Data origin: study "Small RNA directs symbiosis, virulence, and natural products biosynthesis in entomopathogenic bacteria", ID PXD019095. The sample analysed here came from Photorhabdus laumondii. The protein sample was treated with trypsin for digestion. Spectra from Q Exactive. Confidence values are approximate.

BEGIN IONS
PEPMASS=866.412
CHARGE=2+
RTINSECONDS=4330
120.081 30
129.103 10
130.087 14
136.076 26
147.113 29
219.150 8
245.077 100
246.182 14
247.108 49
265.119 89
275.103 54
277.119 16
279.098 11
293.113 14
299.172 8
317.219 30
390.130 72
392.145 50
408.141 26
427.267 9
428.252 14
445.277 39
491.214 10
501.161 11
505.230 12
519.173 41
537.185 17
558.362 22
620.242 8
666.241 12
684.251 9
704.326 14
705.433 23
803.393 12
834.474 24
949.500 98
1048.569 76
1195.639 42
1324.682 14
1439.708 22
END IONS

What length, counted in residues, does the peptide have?
14 residues.

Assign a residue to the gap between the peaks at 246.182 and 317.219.
The interval measures 71.037 and matches alanine (A), residue mass 71.037.

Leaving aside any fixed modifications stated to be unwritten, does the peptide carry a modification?
None.

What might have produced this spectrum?
EYDEFVDEFIQAVK (0.99)

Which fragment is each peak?
120.081 immonium F
129.103 y1-H2O
130.087 y1-NH3
136.076 immonium Y
147.113 y1
245.077 internal DE
246.182 y2
265.119 a2
275.103 b2-H2O
277.119 internal EF
279.098 internal YD
293.113 b2
299.172 internal QAV
317.219 y3
390.130 b3-H2O
392.145 internal DEF
408.141 b3
427.267 y4-H2O
428.252 y4-NH3
445.277 y4
491.214 internal DEFV
505.230 internal DEFI
519.173 b4-H2O
537.185 b4
558.362 y5
666.241 b5-H2O
684.251 b5
705.433 y6
834.474 y7
949.500 y8
1048.569 y9
1195.639 y10
1324.682 y11
1439.708 y12

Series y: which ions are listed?
y1, y2, y3, y4, y5, y6, y7, y8, y9, y10, y11 and y12.

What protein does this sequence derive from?
NAD-dependent malic enzyme (maeA, Q7N6K4), residues 222 to 235.

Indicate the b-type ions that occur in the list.
b2, b3, b4 and b5.

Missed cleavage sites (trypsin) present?
There are none.